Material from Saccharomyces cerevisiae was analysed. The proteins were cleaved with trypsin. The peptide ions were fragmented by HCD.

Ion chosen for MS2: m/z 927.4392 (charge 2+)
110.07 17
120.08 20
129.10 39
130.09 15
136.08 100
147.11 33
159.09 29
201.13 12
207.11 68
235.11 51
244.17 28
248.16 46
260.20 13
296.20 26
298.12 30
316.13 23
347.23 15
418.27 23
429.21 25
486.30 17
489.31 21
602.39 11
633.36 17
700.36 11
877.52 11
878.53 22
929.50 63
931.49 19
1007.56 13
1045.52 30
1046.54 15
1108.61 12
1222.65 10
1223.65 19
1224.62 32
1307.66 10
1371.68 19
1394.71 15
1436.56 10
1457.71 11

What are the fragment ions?
120.08 = imm(F), 129.10 = y1-18, 130.09 = y1-17, 136.08 = imm(Y), 147.11 = y1, 201.13 = int. VT, 207.11 = a2, 235.11 = b2, 248.16 = y2, 347.23 = y3, 418.27 = y4, 489.31 = y5, 602.39 = y6, 877.52 = y8, 1222.65 = y11

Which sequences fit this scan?
SFYSM[Oxidation]DTEFQLAAVTK
Estimated probability: 99%
Competing matches: none found